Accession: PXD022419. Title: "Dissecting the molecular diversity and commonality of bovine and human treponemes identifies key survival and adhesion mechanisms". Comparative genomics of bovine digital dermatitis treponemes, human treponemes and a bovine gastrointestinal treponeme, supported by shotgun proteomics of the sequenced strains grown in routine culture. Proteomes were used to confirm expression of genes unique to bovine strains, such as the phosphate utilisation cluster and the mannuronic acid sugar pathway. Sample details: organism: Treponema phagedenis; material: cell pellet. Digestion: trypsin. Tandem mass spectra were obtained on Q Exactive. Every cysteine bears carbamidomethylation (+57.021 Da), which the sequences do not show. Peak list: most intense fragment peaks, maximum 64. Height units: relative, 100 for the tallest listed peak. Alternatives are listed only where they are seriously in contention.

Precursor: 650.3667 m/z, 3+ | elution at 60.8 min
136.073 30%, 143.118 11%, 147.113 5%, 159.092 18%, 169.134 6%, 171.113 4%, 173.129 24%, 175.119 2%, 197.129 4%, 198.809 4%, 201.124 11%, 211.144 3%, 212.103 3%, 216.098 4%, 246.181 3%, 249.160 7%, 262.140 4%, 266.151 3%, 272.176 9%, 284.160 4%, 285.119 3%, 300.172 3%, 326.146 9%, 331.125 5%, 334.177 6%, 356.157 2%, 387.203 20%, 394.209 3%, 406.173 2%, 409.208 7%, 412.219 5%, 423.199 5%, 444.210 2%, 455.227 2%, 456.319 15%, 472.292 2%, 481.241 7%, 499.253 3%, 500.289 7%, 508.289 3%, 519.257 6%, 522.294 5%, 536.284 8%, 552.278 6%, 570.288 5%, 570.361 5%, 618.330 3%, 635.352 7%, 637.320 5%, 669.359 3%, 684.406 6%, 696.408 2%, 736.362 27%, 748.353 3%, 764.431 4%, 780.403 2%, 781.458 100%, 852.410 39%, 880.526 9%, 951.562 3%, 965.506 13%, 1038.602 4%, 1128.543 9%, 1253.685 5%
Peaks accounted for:
mz,ion
147.113,y1 +K
246.181,y2 +V
456.319,y4 +PI
570.361,y5 +N
684.406,y6 +N
781.458,y7 +P
880.526,y8 +V
951.562,y9 +A
1038.602,y10 +S
1253.685,y12 +SQ
201.124,b2 +TV
387.203,b3 +W
500.289,b4 +I
696.408,b6 +PV
764.431,y7-NH3
173.129,a2
472.292,a4
169.134,int PV-CO
197.129,int PV
211.144,int IP
212.103,int PN
216.098,int SQ
266.151,int PVS-H2O
272.176,int WI-CO
284.160,int PVS
300.172,int WI
326.146,int PNN
412.219,int PVSQ
423.199,int PNNP
499.253,int PVSQS
536.284,int PNNPI
570.288,int PVSQSA
635.352,int PNNPIV
159.092,immonium W
Peptide call: TVWIPVSQSAVPNNPIVK (99%)
Theoretical neutral mass: 1948.0782 Da | Mass error: +0.0 ppm | Explained intensity: 59% | Cleavages seen: 13 of 17 | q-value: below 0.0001 | Source protein: Ion-translocating oxidoreductase complex subunit C (rnfC, A0A0B7GX01) | Residues the ladder does not order: T1-V2, P5-V6, S7-Q8, P15-I16
Looks chimeric with: GLYLSQDLFDK/2 at m/z 649.84, with b2 171.113, y2 262.140, b3 334.177, y3 409.208, y4 522.294, y5 637.320, y7 852.410